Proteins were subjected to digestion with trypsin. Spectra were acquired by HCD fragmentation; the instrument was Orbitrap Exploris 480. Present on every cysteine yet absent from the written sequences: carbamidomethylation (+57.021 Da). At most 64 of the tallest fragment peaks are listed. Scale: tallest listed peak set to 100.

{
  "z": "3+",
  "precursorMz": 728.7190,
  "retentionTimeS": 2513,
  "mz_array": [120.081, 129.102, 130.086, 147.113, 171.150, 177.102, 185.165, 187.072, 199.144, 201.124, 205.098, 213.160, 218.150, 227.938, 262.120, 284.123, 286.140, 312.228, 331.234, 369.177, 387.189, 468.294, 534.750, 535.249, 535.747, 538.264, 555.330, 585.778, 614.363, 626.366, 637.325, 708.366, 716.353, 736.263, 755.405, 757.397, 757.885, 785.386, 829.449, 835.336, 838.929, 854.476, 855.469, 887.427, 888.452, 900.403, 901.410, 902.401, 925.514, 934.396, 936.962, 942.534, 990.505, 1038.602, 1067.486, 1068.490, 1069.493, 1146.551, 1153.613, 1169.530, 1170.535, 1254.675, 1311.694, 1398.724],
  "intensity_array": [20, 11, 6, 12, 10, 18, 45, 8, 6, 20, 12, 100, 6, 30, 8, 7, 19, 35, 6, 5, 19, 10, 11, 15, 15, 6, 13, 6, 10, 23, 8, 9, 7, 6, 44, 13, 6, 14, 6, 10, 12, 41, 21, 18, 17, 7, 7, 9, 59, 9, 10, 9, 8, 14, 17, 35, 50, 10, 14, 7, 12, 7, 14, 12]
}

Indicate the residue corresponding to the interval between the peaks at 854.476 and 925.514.
The observed gap, 71.038, agrees with the residue mass of alanine (A), 71.037.

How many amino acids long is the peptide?
Number of residues: 22.

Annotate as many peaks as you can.
213.160 b2, 925.514 y9, 185.165 a2, 755.405 y7, 854.476 y8, 312.228 b3, 626.366 y6, 201.124 y2-NH3, 387.189 internal GTDI, 887.427 y18++, 1311.694 y13, 1153.613 y11, 1038.602 y10, 555.330 y5, 147.113 y1, 1398.724 y14, 129.102 y1-H2O, 468.294 y4, 936.962 y19++, 171.150 internal VV-CO, 1146.551 b12, 1254.675 y12, 331.234 y3, 199.144 internal VV, 218.150 y2, 130.086 y1-NH3

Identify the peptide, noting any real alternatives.
VLVVGM[+15.9949]GNSGTDIAVEASHLAK
P(correct): 99%

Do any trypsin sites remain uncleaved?
Zero missed sites.

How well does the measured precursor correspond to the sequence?
m/z (calc) = 728.7158; error = +4.4 ppm.

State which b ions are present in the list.
b2, b3 and b12.

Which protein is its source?
Flavin-containing monooxygenase 1 (Fmo1, P50285, Mus musculus), residues 187 to 208 (other genes whose proteins hold it: 2).